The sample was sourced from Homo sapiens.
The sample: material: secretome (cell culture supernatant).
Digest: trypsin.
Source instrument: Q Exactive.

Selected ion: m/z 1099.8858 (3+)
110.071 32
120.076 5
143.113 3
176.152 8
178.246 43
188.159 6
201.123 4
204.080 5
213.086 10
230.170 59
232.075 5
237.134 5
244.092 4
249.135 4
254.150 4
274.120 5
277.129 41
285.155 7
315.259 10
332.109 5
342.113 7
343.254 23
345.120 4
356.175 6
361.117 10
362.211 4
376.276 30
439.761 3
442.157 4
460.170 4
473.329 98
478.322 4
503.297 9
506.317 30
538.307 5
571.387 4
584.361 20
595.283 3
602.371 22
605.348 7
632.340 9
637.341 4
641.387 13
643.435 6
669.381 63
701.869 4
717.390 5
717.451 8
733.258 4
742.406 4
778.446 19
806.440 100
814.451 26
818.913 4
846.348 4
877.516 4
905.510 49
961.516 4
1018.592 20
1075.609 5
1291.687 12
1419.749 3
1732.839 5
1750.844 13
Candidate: [+229.1629]-LYYHVLGTDQSEDILC[+57.0215]AEFPDEPK[+229.1629]
Match confidence: 99%
Elemental formula: C143[13C]8H227N31[15N]2O47S; Bond coverage: 15 of 23; Protein match: Prolyl endopeptidase (PREP, P48147); Protein positions: 210-233; Protein's organism: Homo sapiens; Order not fixed by the main ion series: T8-D9, S11-D13, I14-E18, P20-D21
Identified fragments: 806.440 b4+, 473.329 y2+, 669.381 b3+, 230.170 intact tag, 905.510 b5+, 110.071 Imm-H, 506.317 b2+, 376.276 y1+, 814.451 y5+, 343.254 b1+, 602.371 y3+, 1018.592 b6+, 584.361 y3-H2O+, 778.446 a4+, 1750.844 b13+, 641.387 a3+, 1291.687 b9+, 361.117 int(C[+57.0215]AE), 213.086 int(PD), 315.259 a1+, 1732.839 b13-H2O+, 538.307 b7++, 204.080 int(C[+57.0215]A-CO), 1075.609 b7+, 332.109 int(SED), 232.075 int(C[+57.0215]A), 237.134 int(HV), 274.120 int(LC[+57.0215]), 244.092 int(DQ), 460.170 int(DQSE), 478.322 a2+, 877.516 a5+, 637.341 b9-H2O++, 961.516 y6+, 701.869 b10-NH3++, 1419.749 b10+